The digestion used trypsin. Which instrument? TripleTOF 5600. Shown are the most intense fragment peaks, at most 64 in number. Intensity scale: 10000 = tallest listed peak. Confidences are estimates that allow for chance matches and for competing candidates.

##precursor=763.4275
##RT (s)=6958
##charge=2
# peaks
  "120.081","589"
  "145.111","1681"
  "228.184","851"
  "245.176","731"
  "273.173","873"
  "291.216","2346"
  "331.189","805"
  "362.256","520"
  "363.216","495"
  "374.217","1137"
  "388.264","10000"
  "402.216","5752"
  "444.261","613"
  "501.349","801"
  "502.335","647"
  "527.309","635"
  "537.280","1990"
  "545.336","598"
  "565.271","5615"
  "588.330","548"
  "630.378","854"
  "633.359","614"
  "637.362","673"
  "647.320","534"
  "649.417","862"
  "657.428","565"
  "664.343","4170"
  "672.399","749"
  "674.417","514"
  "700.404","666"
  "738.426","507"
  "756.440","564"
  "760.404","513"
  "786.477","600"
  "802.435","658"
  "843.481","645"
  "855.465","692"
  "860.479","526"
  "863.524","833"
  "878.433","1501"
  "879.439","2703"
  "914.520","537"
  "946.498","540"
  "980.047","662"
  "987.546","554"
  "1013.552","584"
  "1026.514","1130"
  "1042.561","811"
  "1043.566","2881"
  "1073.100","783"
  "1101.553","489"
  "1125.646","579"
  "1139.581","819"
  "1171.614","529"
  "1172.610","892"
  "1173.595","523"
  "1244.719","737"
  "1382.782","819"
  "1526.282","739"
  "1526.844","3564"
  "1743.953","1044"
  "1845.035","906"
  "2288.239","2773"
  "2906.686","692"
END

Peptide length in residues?
It contains 11 residues.

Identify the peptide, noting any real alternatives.
(+144.10)-GAEYVVDFLPK(+144.10), 0.99

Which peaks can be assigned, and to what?
388.264 -> y2, 402.216 -> b3, 565.271 -> b4, 664.343 -> b5, 291.216 -> y1, 537.280 -> a4, 878.433 -> b7, 374.217 -> a3, 273.173 -> b2, 501.349 -> y3, 245.176 -> a2, 120.081 -> imm(F)

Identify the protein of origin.
Transcriptional regulator (DN052_14630, A0A2W1K0G2), residues 48 to 58; it is shared, with other genes numbering 4.